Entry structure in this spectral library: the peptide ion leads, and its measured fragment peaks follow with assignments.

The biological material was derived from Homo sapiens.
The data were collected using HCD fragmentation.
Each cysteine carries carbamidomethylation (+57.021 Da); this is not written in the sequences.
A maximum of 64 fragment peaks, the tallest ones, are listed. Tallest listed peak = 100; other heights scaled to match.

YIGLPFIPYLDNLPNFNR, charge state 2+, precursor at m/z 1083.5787
217.13 7 internal-PF-CO
233.13 1 internal-PY-CO
245.13 25 internal-PF
249.16 17 a2
261.12 1 internal-PY
262.15 1
277.15 15 b2
284.20 2 internal-IGL
289.16 2 y2
317.22 2
330.22 3
334.18 39 b3
345.22 2
358.21 14 internal-LPF
387.24 2
402.24 3
415.23 3 internal-GLPF
419.27 13 a4
436.22 1
447.26 5 b4
489.23 2 internal-PYLD
493.28 2
500.32 2
515.32 3
516.32 1
521.27 3 internal-FIPY
528.32 5
578.30 4
630.30 2 y5-NH3
634.36 2
641.40 1
647.33 15 y5
663.39 6 a6
681.84 8 y11++
688.36 1
691.38 13 b6
716.36 2 internal-PYLDNL
738.38 2 y12++
760.41 3 y6
766.48 2
776.47 6 a7
804.46 5 b7
860.45 4 y14++
874.45 14 y7
989.47 6 y8
1034.38 1
1102.56 4 y9
1119.41 1
1265.63 3 y10
1345.66 4 y11-NH3
1362.68 100 y11
1463.09 1
1475.76 6 y12
1550.75 1
1575.58 1
1606.28 1
1622.83 3 y13
1632.22 1
1664.65 1
1702.96 1
1703.88 2
1719.89 47 y14
1890.01 2
1890.97 2
Probability: 99%

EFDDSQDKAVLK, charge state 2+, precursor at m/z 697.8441
101.07 7 immonium Q
102.06 9 a1
110.07 12
120.08 42 immonium F
129.10 77 y1-H2O
130.09 58 y1-NH3
136.08 13
147.10 4
147.11 100 y1
175.12 18
186.09 4
203.07 4 internal-DS
204.10 4
210.03 8
216.10 4 internal-SQ
231.06 5 internal-DD
231.11 56
242.19 13 y2-H2O
244.13 11 internal-DK
249.12 83 a2
259.11 37 b2-H2O
260.20 70 y2
277.12 14 b2
318.09 4 internal-DDS
359.26 16 y3
374.13 17 b3-H2O
400.77 9
430.30 17 y4
443.16 5
444.76 18 y8++
446.15 4 internal-DDSQ
489.16 13 b4-H2O
502.27 20 y9++
502.78 8
527.32 8
558.40 30 y5
559.79 22 y10++
576.19 13 b5-H2O
583.31 10
633.32 18 y11++
634.33 4
673.42 17 y6
679.83 8
688.84 80 precursor-H2O++
742.41 4
760.31 9
784.46 7 y7-NH3
800.54 4
801.48 4 y7
842.48 10
859.37 14
888.51 24 y8
947.49 9
972.45 4
1000.40 8
1003.55 12 y9
1018.42 19 b9-H2O
1036.42 13 b9
1037.44 4
1086.52 4
1117.48 17 b10-H2O
1118.55 32
1119.57 22
1135.49 21 b10
Probability: 99%

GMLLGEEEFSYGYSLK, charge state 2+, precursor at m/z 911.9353
129.10 11 y1-H2O
130.09 4 y1-NH3
136.08 12 immonium Y
147.08 6
147.11 10 y1
161.07 21 a2
162.02 3
171.11 4 internal-LG
179.05 19
185.13 7
187.07 4 internal-GE
189.07 53 b2
199.18 13 internal-LL-CO
215.14 3
227.18 6 internal-LL
244.13 20
245.08 3
257.13 19
259.09 6 internal-EE
260.20 7 y2
267.12 3
284.20 3 internal-LLG
292.13 10
300.15 8 internal-LGE
302.15 97 b3
308.12 3 internal-SYG
314.10 3
316.11 4 internal-GEE
331.18 4
347.23 19 y3
359.18 8
387.24 6 a4
400.23 3
415.24 7 b4
445.16 3 internal-GEEE
487.15 8
505.16 8
510.29 10 y4
525.30 6
567.31 30 y5
572.22 4
610.37 23
697.40 17
730.38 23 y6
761.36 4 y13++
817.41 28 y7
943.46 9
964.48 32 y8
1074.51 8
1076.52 7
1093.52 20 y9
1094.52 21 y9 isotope
1130.52 3
1189.54 11
1204.55 6 y10-H2O
1205.53 6 y10-NH3
1222.08 4
1222.57 37 y10
1351.60 16 y11
1390.62 10 y12-H2O
1408.62 100 y12
1521.71 21 y13
1523.70 3
1581.61 9
Probability: 99%

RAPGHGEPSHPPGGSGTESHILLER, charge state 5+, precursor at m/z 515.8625
110.07 84 immonium H
120.08 25
173.09 9
173.13 14
175.12 21 y1
187.14 53
201.12 11
215.14 45
217.13 12
234.15 14
245.13 10
246.15 17
260.14 19 b5++
288.65 16 b6++
353.18 24 b7++
382.22 27 b4
390.74 10 y6++
401.70 9 b8++
410.20 18
417.25 14 y3
434.26 14 y7++
441.70 89
445.22 10 b9++
454.20 13
476.97 9
477.23 17
477.48 9
479.72 9
483.98 10
484.22 14
484.92 17 y14+++
490.22 10
490.75 11
495.60 22
499.75 46
504.74 21 b10-H2O++
512.26 11 precursor-H2O^5
512.46 10 precursor-NH3^5
513.75 30 b10++
530.33 56 y4
561.27 14
570.60 10
570.94 10
576.96 25
577.26 35
593.61 12
609.99 42
624.65 14
643.42 45 y5
643.67 13
678.35 15 y13++
686.34 10 y20+++
705.35 22 b7
706.30 50
726.88 40 y14++
775.41 26 y15++
781.87 10
785.33 40
819.39 100
829.43 9
855.40 9
871.42 10 b9-H2O
882.38 18
889.42 23
Probability: 99%

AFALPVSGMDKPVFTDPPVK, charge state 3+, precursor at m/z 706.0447
147.08 2
147.11 6 y1
157.13 4
166.09 2
169.13 12 internal-PV-CO
171.09 4
175.12 4
189.12 2
191.12 34 a2
197.13 8 internal-PV
201.12 6
215.14 4
219.11 52 b2
226.12 2
229.12 2
233.17 3
240.13 2
244.13 2 internal-DK
244.17 4
245.13 5
249.12 4 internal-FT
272.09 4
290.15 57 b3
292.13 2
294.18 6 internal-PPV
312.19 10
343.23 11 y3
375.24 3
391.13 4 internal-SGMD
400.16 2
422.28 5 y4-H2O
440.29 100 y4
560.27 3 internal-PVFTD
587.25 10 internal-PVSGMD
688.35 4
696.37 4
696.86 6
715.34 9
743.40 3 b8
759.38 8 y14++
803.43 2 y7
807.40 5
812.41 2
815.43 5
857.45 30 y16++
911.46 4
913.99 4 y17++
949.50 6 y18++
950.50 6
978.48 5
991.44 2
999.55 14 y9
1023.45 4
1031.49 2
1061.45 2
1078.49 8
1088.53 2
1127.63 4 y10
1177.54 2
1183.64 2
1274.60 28
1276.64 7
1459.74 5
1517.77 4 y14
Probability: 99%